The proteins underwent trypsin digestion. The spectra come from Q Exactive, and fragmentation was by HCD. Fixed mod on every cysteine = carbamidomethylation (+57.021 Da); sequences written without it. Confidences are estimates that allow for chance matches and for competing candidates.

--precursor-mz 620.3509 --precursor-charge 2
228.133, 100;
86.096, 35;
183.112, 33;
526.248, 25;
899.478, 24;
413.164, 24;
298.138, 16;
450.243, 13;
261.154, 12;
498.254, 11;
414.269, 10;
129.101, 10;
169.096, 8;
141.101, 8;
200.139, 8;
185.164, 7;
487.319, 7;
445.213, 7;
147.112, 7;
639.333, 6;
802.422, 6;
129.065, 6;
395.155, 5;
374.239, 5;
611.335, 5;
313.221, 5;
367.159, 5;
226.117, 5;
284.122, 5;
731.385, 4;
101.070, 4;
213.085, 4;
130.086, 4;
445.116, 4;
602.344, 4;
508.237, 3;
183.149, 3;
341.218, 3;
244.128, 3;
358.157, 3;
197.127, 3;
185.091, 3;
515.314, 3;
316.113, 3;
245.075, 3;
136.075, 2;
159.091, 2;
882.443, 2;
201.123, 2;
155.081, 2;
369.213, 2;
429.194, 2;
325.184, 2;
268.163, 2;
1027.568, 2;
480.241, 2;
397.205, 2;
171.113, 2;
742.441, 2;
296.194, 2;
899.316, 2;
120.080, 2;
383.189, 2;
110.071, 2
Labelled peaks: 147.112 [y1], 261.154 [y2], 374.239 [y3], 487.319 [y4], 602.344 [y5], 731.385 [y6], 802.422 [y7], 899.478 [y8], 450.243 [y8++], 129.065 [b2], 228.133 [b3], 341.218 [b4], 129.101 [y1-H2O], 130.086 [y1-NH3], 244.128 [y2-NH3], 882.443 [y8-NH3], 101.070 [a2], 200.139 [a3], 313.221 [a4], 611.335 [precursor-H2O++], 141.101 [internal PA-CO], 169.096 [internal PA], 171.113 [internal AV], 245.075 [internal ED], 298.138 [internal PAE], 316.113 [internal AED], 358.157 [internal EDL], 413.164 [internal PAED], 429.194 [internal AEDL], 526.248 [internal PAEDL], 639.333 [internal PAEDLI], 86.096 [L/I immonium]
Candidate sequences: {"GAVIPAEDLINK": 0.99}
Modified residues: none | Chemical formula: C55H94N14O18 | Monoisotopic mass: 1238.6871 Da | Bond coverage: 10 of 11 | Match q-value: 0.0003 | Order not shown by the fragments: G1-A2